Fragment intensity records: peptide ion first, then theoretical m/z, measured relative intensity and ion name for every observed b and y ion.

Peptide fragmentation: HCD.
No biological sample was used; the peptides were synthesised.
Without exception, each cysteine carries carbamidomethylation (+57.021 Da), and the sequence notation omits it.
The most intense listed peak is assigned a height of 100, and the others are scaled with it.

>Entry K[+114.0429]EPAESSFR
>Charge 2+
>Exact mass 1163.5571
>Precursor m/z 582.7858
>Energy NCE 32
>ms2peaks
175.119 [2%] y(1)
372.188 [12%] b(2)
397.196 [8%] y(7)^2
496.251 [6%] y(4)
625.294 [4%] y(5)
696.331 [4%] y(6)
793.384 [100%] y(7)
922.427 [6%] y(8)
END

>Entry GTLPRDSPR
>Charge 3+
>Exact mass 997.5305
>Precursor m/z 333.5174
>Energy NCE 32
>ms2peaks
159.076 [8%] b(2)
175.119 [34%] y(1)
272.172 [9%] y(2)
315.670 [6%] y(5)^2
359.204 [31%] y(3)
364.190 [100%] b(7)^2
420.738 [50%] y(7)^2
471.262 [3%] y(8)^2
474.231 [19%] y(4)
END

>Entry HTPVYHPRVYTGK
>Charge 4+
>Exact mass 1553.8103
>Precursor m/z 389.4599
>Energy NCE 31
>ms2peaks
147.113 [18%] y(1)
204.134 [14%] y(2)
239.114 [56%] b(2)
305.182 [8%] y(3)
319.847 [6%] y(8)^3
330.175 [3%] b(8)^3
336.167 [3%] b(3)
363.198 [2%] b(9)^3
368.182 [3%] b(6)^2
374.201 [2%] y(9)^3
410.737 [100%] y(7)^2
417.552 [3%] b(10)^3
435.235 [22%] b(4)
439.575 [10%] y(11)^3
451.235 [1%] b(11)^3
468.245 [3%] y(4)
473.258 [2%] y(12)^3
479.267 [33%] y(8)^2
544.293 [2%] b(9)^2
560.799 [20%] y(9)^2
567.314 [3%] y(5)
598.298 [14%] b(5)
610.333 [9%] y(10)^2
625.825 [1%] b(10)^2
658.859 [3%] y(11)^2
723.415 [2%] y(6)
820.468 [36%] y(7)
957.526 [2%] y(8)
END

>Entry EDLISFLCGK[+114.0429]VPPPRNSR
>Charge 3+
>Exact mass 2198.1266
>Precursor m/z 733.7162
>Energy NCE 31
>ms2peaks
175.119 [2%] y(1)
245.077 [18%] b(2)
358.161 [19%] b(3)
363.704 [1%] y(6)^2
412.230 [12%] y(7)^2
461.764 [2%] y(8)^2
471.245 [2%] b(4)
582.833 [1%] y(9)^2
611.344 [10%] y(10)^2
691.359 [25%] y(11)^2
747.902 [27%] y(12)^2
821.436 [26%] y(13)^2
823.453 [3%] y(7)
864.952 [100%] y(14)^2
921.494 [23%] y(15)^2
978.036 [5%] y(16)^2
END

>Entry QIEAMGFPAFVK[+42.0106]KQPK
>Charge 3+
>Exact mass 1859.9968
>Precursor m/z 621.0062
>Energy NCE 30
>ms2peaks
147.113 [8%] y(1)
242.150 [10%] b(2)
244.166 [24%] y(2)
335.716 [2%] y(5)^2
371.193 [4%] b(3)
372.224 [7%] y(3)
385.250 [4%] y(6)^2
458.784 [11%] y(7)^2
494.303 [2%] y(8)^2
500.319 [10%] y(4)
542.829 [100%] y(9)^2
616.364 [14%] y(10)^2
630.292 [1%] b(6)
644.874 [60%] y(11)^2
670.425 [21%] y(5)
710.394 [35%] y(12)^2
745.913 [26%] y(13)^2
769.493 [19%] y(6)
810.434 [32%] y(14)^2
866.976 [1%] y(15)^2
916.561 [18%] y(7)
987.599 [10%] y(8)
1084.651 [44%] y(9)
1288.741 [2%] y(11)
END

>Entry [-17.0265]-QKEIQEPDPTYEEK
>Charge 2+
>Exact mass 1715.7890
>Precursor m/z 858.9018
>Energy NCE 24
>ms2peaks
147.113 [8%] y(1)
240.134 [13%] b(2)
276.155 [15%] y(2)
369.177 [19%] b(3)
405.198 [11%] y(3)
482.261 [29%] b(4)
568.261 [6%] y(4)
575.275 [3%] b(10)^2
610.320 [17%] b(5)
618.275 [1%] y(10)^2
669.309 [1%] y(5)
674.817 [1%] y(11)^2
739.362 [50%] b(6)
766.362 [80%] y(6)
836.415 [3%] b(7)
881.389 [4%] y(7)
951.442 [51%] b(8)
978.441 [100%] y(8)
1107.484 [35%] y(9)
1149.542 [4%] b(10)
1235.543 [22%] y(10)
1312.606 [6%] b(11)
1348.627 [7%] y(11)
1441.648 [9%] b(12)
1477.669 [3%] y(12)
1570.691 [5%] b(13)
END

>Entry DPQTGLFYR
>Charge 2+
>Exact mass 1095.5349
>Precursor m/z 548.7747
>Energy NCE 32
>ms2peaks
175.119 [20%] y(1)
213.087 [21%] b(2)
338.182 [10%] y(2)
341.146 [11%] b(3)
442.193 [5%] b(4)
485.251 [36%] y(3)
491.261 [17%] y(8)^2
598.335 [13%] y(4)
655.356 [83%] y(5)
756.404 [100%] y(6)
884.462 [46%] y(7)
END

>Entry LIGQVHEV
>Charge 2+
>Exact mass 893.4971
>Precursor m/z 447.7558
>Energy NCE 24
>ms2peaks
118.086 [2%] y(1)
227.175 [21%] b(2)
384.188 [7%] y(3)
389.216 [1%] b(7)^2
391.214 [4%] y(7)^2
483.256 [4%] y(4)
611.315 [2%] y(5)
668.336 [100%] y(6)
781.420 [12%] y(7)
END

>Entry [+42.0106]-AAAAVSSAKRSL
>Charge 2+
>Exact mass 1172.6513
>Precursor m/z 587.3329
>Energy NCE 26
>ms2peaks
185.092 [31%] b(2)
256.129 [71%] b(3)
327.166 [100%] b(4)
374.719 [7%] y(7)^2
375.235 [10%] y(3)
424.253 [20%] y(8)^2
426.235 [27%] b(5)
459.772 [25%] y(9)^2
478.270 [13%] b(10)^2
495.291 [23%] y(10)^2
503.330 [9%] y(4)
513.267 [9%] b(6)
521.786 [9%] b(11)^2
530.809 [42%] y(11)^2
574.367 [12%] y(5)
661.399 [25%] y(6)
748.431 [89%] y(7)
847.500 [47%] y(8)
918.537 [33%] y(9)
989.574 [7%] y(10)
END

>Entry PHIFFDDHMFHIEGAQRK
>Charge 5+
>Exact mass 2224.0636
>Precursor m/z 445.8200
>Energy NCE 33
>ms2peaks
147.113 [6%] y(1)
235.119 [100%] b(2)
251.658 [3%] y(4)^2
280.169 [8%] y(5)^2
303.214 [5%] y(2)
313.510 [3%] y(8)^3
344.690 [7%] y(6)^2
348.203 [18%] b(3)
401.233 [8%] y(7)^2
406.213 [3%] y(10)^3
451.900 [5%] y(11)^3
469.762 [8%] y(8)^2
490.242 [3%] y(12)^3
495.271 [8%] b(4)
502.310 [5%] y(4)
505.230 [7%] b(8)^2
528.584 [5%] y(13)^3
543.296 [6%] y(9)^2
559.331 [43%] y(5)
570.750 [2%] b(9)^2
577.607 [5%] y(14)^3
608.816 [5%] y(10)^2
626.630 [2%] y(15)^3
677.346 [5%] y(11)^2
688.374 [49%] y(6)
734.859 [3%] y(12)^2
757.367 [2%] b(6)
792.373 [5%] y(13)^2
801.458 [15%] y(7)
865.907 [3%] y(14)^2
872.394 [3%] b(7)
938.517 [5%] y(8)
1009.453 [1%] b(8)
1085.585 [4%] y(9)
1216.625 [2%] y(10)
END

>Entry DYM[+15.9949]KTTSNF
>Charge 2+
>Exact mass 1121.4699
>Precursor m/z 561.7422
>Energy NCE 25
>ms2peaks
166.086 [82%] y(1)
279.098 [38%] b(2)
280.129 [33%] y(2)
367.161 [13%] y(3)
422.181 [6%] b(7)^2
422.697 [8%] y(7)^2
426.133 [29%] b(3)
468.209 [5%] y(4)
479.203 [12%] b(8)^2
504.229 [21%] y(8)^2
554.228 [9%] b(4)
569.257 [6%] y(5)
655.276 [14%] b(5)
697.352 [59%] y(6)
756.323 [19%] b(6)
843.355 [32%] b(7)
844.387 [100%] y(7)
957.398 [34%] b(8)
END

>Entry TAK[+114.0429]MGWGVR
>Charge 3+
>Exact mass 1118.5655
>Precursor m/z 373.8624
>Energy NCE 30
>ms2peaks
173.092 [21%] b(2)
175.119 [32%] y(1)
208.119 [3%] b(3)^2
259.148 [1%] y(4)^2
274.187 [10%] y(2)
331.209 [100%] y(3)
415.230 [18%] b(3)
474.248 [2%] y(7)^2
517.288 [33%] y(4)
546.270 [3%] b(4)
574.310 [82%] y(5)
603.292 [2%] b(5)
705.350 [52%] y(6)
END

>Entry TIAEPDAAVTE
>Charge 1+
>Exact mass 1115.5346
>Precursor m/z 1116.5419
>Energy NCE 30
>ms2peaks
215.139 [51%] b(2)
249.108 [14%] y(2)
286.176 [47%] b(3)
415.219 [35%] b(4)
490.251 [6%] y(5)
627.298 [6%] b(6)
698.336 [22%] b(7)
702.330 [100%] y(7)
769.373 [41%] b(8)
831.373 [8%] y(8)
868.441 [20%] b(9)
969.489 [6%] b(10)
END

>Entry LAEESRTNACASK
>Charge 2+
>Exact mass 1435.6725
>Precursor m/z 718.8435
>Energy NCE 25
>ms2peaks
147.113 [54%] y(1)
185.128 [26%] b(2)
234.145 [100%] y(2)
305.182 [54%] y(3)
314.171 [11%] b(3)
443.214 [17%] b(4)
465.213 [43%] y(4)
497.740 [54%] y(9)^2
536.250 [11%] y(5)
562.262 [60%] y(10)^2
566.756 [17%] b(10)^2
602.275 [17%] b(11)^2
626.783 [69%] y(11)^2
645.791 [26%] b(12)^2
650.293 [17%] y(6)
662.302 [51%] y(12)^2
686.347 [14%] b(6)
751.340 [20%] y(7)
901.437 [17%] b(8)
907.441 [9%] y(8)
972.474 [49%] b(9)
994.473 [29%] y(9)
1132.505 [43%] b(10)
1203.542 [83%] b(11)
1252.559 [17%] y(11)
1290.574 [60%] b(12)
END